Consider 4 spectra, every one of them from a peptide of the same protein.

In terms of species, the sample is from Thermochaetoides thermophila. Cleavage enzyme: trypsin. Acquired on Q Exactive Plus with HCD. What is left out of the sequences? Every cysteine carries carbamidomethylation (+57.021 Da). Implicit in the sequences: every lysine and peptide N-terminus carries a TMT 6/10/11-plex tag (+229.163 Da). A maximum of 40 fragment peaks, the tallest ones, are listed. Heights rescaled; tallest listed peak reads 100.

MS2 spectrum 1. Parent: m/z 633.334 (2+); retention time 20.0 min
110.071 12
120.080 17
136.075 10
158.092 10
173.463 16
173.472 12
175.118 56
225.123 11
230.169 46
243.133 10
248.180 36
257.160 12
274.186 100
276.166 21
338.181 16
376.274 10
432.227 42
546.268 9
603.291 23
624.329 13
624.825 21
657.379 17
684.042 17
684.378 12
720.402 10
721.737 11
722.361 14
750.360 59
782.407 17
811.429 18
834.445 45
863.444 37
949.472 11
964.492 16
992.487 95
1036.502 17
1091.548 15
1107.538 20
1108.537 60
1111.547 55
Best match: SDNGFLEVR
Est. probability: 99%
Could also be: nothing close
Assigned peaks:
110.071 12 ?
120.080 17 F immonium
136.075 10 ?
158.092 10 y1-NH3
173.463 16 ?
173.472 12 ?
175.118 56 y1
225.123 11 internal LE-H2O
230.169 46 tag ion
243.133 10 internal LE
248.180 36 ?
257.160 12 y2-NH3
274.186 100 y2
276.166 21 ?
338.181 16 ?
376.274 10 ?
432.227 42 b2
546.268 9 b3
603.291 23 b4
624.329 13 precursor-H2O++
624.825 21 precursor-NH3++
657.379 17 ?
684.042 17 ?
684.378 12 ?
720.402 10 y6
721.737 11 ?
722.361 14 a5
750.360 59 b5
782.407 17 ?
811.429 18 ?
834.445 45 y7
863.444 37 b6
949.472 11 y8
964.492 16 a7
992.487 95 b7
1036.502 17 ?
1091.548 15 b8
1107.538 20 ?
1108.537 60 ?
1111.547 55 ?

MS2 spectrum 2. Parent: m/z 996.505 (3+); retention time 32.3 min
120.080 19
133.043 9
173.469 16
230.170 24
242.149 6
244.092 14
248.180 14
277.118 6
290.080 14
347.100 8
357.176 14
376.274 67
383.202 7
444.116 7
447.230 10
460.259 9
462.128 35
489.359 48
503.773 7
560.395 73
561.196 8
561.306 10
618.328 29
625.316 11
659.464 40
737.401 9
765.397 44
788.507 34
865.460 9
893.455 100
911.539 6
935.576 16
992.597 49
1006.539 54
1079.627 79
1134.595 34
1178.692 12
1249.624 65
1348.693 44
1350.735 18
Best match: TETGFQLQDVCEGDVSGFEVALK
Est. probability: 99%
Could also be: nothing close
Assigned peaks:
120.080 19 F immonium
133.043 9 C(cam) immonium
173.469 16 ?
230.170 24 tag ion
242.149 6 internal QL
244.092 14 internal QD
248.180 14 ?
277.118 6 internal FE
290.080 14 internal CE
347.100 8 internal CEG
357.176 14 internal LQD
376.274 67 y1
383.202 7 ?
444.116 7 ?
447.230 10 ?
460.259 9 b2
462.128 35 internal CEGD
489.359 48 y2
503.773 7 ?
560.395 73 y3
561.196 8 ?
561.306 10 b3
618.328 29 b4
625.316 11 ?
659.464 40 y4
737.401 9 a5
765.397 44 b5
788.507 34 y5
865.460 9 a6
893.455 100 b6
911.539 6 ?
935.576 16 y6
992.597 49 y7
1006.539 54 b7
1079.627 79 y8
1134.595 34 b8
1178.692 12 y9
1249.624 65 b9
1348.693 44 b10
1350.735 18 y11

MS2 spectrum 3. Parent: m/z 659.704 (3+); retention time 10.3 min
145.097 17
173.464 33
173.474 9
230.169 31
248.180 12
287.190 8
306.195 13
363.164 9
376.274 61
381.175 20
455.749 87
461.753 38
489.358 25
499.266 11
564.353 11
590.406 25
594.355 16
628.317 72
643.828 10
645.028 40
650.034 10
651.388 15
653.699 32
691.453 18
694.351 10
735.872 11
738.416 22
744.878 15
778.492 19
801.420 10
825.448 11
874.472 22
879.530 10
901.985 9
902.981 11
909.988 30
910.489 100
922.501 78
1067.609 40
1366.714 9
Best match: GPARPSDSTTSTTIK
Est. probability: 99%
Could also be: nothing close
Assigned peaks:
145.097 17 ?
173.464 33 ?
173.474 9 ?
230.169 31 tag ion
248.180 12 ?
287.190 8 b1
306.195 13 b4++
363.164 9 ?
376.274 61 y1
381.175 20 ?
455.749 87 b7++
461.753 38 ?
489.358 25 y2
499.266 11 b8++
564.353 11 ?
590.406 25 y3
594.355 16 b4-NH3
628.317 72 ?
643.828 10 b11++
645.028 40 ?
650.034 10 ?
651.388 15 ?
653.699 32 precursor-H2O+++
691.453 18 y4
694.351 10 b12++
735.872 11 b13-H2O++
738.416 22 ?
744.878 15 b13++
778.492 19 y5
801.420 10 b14++
825.448 11 ?
874.472 22 ?
879.530 10 y6
901.985 9 ?
902.981 11 ?
909.988 30 ?
910.489 100 b7
922.501 78 ?
1067.609 40 y8
1366.714 9 y11

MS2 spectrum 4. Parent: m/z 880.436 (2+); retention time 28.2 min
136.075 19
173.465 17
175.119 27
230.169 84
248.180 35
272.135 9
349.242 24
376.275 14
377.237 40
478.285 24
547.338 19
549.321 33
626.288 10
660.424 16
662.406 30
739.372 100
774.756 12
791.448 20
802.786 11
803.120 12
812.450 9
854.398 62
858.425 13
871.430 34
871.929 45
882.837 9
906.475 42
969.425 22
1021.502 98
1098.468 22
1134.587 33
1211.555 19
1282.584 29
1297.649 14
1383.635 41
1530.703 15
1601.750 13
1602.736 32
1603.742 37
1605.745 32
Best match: FTALEDDLYSSNR
Est. probability: 99%
Could also be: nothing close
Assigned peaks:
136.075 19 Y immonium
173.465 17 ?
175.119 27 y1
230.169 84 tag ion
248.180 35 ?
272.135 9 y2-NH3
349.242 24 a1
376.275 14 ?
377.237 40 b1
478.285 24 b2
547.338 19 ?
549.321 33 b3
626.288 10 y5
660.424 16 ?
662.406 30 b4
739.372 100 y6
774.756 12 ?
791.448 20 b5
802.786 11 ?
803.120 12 ?
812.450 9 ?
854.398 62 y7
858.425 13 ?
871.430 34 precursor-H2O++
871.929 45 precursor-NH3++
882.837 9 ?
906.475 42 b6
969.425 22 y8
1021.502 98 b7
1098.468 22 y9
1134.587 33 b8
1211.555 19 y10
1282.584 29 y11
1297.649 14 b9
1383.635 41 y12
1530.703 15 ?
1601.750 13 ?
1602.736 32 ?
1603.742 37 ?
1605.745 32 ?

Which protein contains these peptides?
Nucleoporin POM152 (POM152, G0SB44, Chaetomium thermophilum).

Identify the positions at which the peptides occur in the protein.
GPARPSDSTTSTTIK (20-34), SDNGFLEVR (818-826), TETGFQLQDVCEGDVSGFEVALK (873-895), FTALEDDLYSSNR (945-957).

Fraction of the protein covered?
The peptides include 60 of the 1270 residues of the protein (5%).